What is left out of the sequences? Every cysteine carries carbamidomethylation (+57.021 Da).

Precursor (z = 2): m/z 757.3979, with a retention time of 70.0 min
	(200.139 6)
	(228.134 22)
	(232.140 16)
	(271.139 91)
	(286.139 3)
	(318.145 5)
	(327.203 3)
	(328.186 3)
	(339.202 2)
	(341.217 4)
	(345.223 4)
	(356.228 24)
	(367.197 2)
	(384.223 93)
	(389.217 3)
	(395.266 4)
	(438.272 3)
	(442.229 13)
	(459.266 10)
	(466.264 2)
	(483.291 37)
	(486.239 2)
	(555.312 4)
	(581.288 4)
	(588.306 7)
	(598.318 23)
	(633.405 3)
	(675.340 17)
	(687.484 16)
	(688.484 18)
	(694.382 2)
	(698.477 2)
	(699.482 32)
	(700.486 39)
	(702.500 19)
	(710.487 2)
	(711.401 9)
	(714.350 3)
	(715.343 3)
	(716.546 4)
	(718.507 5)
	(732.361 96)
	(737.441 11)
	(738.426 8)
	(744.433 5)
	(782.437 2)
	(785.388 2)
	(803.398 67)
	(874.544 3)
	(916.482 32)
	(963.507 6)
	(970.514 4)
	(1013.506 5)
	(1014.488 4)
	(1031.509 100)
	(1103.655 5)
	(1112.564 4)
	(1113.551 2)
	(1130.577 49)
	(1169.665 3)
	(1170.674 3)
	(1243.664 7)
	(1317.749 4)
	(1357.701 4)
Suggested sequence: (carb)-LNLVDLAGSENIGR (0.99)
Modified residues: carbamylation on the N-terminus; Monoisotopic mass: 1512.7896 Da; Bonds covered: 12 of 13; Protein match: Kinesin-like protein KIF11 (KIF11, P52732); Organism: Homo sapiens; Neutral mass: 1512.781 Da
Assignments: int NL-CO 200.139, int NL 228.134, y2 232.140, b2 271.139, int NLV 327.203, int LVD 328.186, y3 345.223, a3 356.228, b3-NH3 367.197, b3 384.223, int NLVD 442.229, y4 459.266, b4-NH3 466.264, b4 483.291, b5-NH3 581.288, y5 588.306, b5 598.318, y6 675.340, b6 711.401, y7-H2O 714.350, y7 732.361, b7 782.437, y8-H2O 785.388, y8 803.398, y9 916.482, y10-H2O 1013.506, y10-NH3 1014.488, y10 1031.509, y11-H2O 1112.564, y11-NH3 1113.551, y11 1130.577, y12 1243.664, y13 1357.701

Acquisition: This one is from Homo sapiens. The sample: strain: BT-474; material: cultured breast cancer cells; extract: full proteome, hydrophilic strong anion exchange fractionation; fraction: 9. The protease used was trypsin. Ion dissociation was performed by HCD.